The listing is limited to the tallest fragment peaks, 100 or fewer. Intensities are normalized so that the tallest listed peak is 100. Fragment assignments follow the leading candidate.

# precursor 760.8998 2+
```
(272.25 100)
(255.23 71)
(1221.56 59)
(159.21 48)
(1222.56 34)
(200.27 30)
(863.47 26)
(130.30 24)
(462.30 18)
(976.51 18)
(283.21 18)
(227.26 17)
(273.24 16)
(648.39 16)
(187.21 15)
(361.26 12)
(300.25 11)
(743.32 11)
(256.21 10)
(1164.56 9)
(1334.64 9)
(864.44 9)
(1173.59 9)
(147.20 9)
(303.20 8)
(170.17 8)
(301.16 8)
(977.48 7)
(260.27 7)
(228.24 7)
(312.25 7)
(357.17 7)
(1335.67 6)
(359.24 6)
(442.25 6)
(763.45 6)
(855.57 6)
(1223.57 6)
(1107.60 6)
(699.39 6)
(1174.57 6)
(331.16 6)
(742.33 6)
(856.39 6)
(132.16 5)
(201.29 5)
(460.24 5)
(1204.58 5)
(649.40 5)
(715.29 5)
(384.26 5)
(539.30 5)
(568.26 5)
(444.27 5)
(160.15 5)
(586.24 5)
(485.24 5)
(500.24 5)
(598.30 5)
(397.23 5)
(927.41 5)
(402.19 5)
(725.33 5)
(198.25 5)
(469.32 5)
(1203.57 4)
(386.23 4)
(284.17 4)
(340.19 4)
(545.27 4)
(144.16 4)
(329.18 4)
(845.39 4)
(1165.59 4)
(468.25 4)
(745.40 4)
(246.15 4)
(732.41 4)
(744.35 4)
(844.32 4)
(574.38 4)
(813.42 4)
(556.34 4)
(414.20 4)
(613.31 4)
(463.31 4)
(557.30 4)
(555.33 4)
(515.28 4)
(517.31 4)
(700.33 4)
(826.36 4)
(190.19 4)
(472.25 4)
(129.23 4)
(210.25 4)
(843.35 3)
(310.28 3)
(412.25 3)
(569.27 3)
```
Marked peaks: 147.20 y1 +K, 260.27 y2 +I, 361.26 y3 +T, 462.30 y4 +T, 648.39 y5 +W, 863.47 y7 +TN, 976.51 y8 +L, 1107.60 y9 +M, 1164.56 y10 +G, 1221.56 y11 +G, 1334.64 y12 +L, 300.25 b2 +WL, 357.17 b3 +G, 414.20 b4 +G, 545.27 b5 +M, 444.27 y4-H2O, 745.40 y6-NH3, 1203.57 y11-H2O, 1204.58 y11-NH3, 272.25 a2, 329.18 a3, 386.23 a4, 517.31 a5, 463.31 y4 13C, 649.40 y5 13C, 864.44 y7 13C, 977.48 y8 13C, 1165.59 y10 13C, 1222.56 y11 13C, 1335.67 y12 13C
Peptide call: WLGGMLTNWTTIK
Match probability: 0.99
Modifications: none | Calculated monoisotopic mass: 1519.7857 Da | Mass error: -0.4 ppm | Bonds covered: 11 of 12 | Neutral mass: 1519.785 Da | Stretches of unproven order: T7-N8

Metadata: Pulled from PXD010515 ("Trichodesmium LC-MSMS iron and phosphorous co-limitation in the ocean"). Species of origin: Trichodesmium erythraeum IMS101. Recorded for this sample: strain: IMS101. Protease: trypsin. Which instrument? Orbitrap Fusion. Low-resolution MS/MS; allow 0.5 m/z on fragment masses.